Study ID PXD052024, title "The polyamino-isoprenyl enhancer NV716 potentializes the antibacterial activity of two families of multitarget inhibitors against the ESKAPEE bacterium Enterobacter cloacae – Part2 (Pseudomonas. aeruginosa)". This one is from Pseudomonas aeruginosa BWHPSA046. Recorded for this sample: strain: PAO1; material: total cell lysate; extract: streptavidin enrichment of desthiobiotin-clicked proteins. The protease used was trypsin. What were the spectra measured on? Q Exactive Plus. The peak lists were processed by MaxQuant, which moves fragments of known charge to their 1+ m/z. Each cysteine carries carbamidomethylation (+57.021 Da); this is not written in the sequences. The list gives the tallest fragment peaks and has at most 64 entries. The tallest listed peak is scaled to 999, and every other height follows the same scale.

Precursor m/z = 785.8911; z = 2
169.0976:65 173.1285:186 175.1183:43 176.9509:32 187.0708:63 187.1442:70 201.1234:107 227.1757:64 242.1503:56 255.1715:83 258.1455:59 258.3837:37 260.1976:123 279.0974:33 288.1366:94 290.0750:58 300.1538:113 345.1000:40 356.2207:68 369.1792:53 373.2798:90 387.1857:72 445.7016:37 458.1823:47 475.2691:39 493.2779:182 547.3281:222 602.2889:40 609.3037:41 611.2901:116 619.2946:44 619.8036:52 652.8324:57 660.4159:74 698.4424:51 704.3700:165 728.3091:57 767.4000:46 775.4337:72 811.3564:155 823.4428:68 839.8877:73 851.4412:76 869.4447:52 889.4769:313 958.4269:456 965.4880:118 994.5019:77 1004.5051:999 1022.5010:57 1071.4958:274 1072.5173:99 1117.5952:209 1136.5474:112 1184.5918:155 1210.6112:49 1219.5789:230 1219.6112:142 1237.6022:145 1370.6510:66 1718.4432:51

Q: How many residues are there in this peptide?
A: Number of residues: 14.

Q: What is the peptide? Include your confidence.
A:
#1 SLGELLFSDSAFER, probability 99%

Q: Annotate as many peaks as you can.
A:
175.1183  y1+
609.3037  y5+
811.3564  y7+
958.4269  y8+
1071.4958  y9+
1184.5918  y10+
1370.6510  y12+
201.1234  b2+
258.1455  b3+
387.1857  b4+
369.1792  b4-H2O+
173.1285  a2+
300.1538  internal LGE

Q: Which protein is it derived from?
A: Probable chorismate pyruvate-lyase (ubiC, Q9HTK1), residues 110 to 123.

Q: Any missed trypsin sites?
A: Count: 0.

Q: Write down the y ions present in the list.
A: y1, y5, y7, y8, y9, y10 and y12.